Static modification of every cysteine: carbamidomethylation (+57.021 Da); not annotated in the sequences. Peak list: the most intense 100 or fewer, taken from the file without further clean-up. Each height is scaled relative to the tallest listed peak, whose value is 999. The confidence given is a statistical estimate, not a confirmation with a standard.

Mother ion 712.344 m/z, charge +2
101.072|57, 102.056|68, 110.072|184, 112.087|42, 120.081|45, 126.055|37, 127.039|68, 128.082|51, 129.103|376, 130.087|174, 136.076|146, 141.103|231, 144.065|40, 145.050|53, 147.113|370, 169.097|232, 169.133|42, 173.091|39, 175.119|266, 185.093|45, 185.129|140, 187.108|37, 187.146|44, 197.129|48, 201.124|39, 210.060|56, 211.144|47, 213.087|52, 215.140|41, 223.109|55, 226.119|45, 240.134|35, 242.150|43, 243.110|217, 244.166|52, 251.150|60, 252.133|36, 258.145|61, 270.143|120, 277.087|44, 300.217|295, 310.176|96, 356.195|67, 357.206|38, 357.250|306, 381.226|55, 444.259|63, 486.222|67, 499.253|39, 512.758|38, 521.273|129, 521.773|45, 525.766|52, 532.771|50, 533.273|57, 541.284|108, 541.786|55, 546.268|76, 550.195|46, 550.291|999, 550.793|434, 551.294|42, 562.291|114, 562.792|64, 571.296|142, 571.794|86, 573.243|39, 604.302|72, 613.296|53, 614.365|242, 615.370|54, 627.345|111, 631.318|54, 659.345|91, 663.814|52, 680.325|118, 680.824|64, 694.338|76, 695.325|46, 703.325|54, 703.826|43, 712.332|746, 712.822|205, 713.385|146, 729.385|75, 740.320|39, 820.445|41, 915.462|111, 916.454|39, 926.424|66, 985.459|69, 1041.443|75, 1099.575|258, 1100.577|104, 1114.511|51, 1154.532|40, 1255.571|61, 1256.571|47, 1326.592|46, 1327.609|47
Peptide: PATIDDRTDEYK [near certain]
Calculated mass: 1422.6627 Da | Intensity explained: 23% | Backbone bonds with an ion: 8 of 11 | Species: Caenorhabditis elegans | Neutral mass: 1422.673 Da | Order taken from the database: D6-D9
Peaks accounted for: 102.056 imm(E), 112.087 imm(R-NH3), 129.103 y1-H2O+, 130.087 y1-NH3+, 136.076 imm(Y), 141.103 a2+, 147.113 y1+, 169.097 b2+, 242.150 a3+, 252.133 b3-H2O+, 270.143 b3+, 310.176 y2+, 663.814 y11++, 703.325 p-H2O++, 703.826 p-H2O++ iso1, 926.424 y7+, 985.459 b9+, 1041.443 y8+, 1114.511 b10+, 1154.532 y9+, 1255.571 y10+, 1256.571 y10+ iso1

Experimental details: Species in the dataset: Caenorhabditis elegans and Homo sapiens. Protein digestion was performed with trypsin. Fragment spectra were generated by HCD and measured on Q Exactive HF.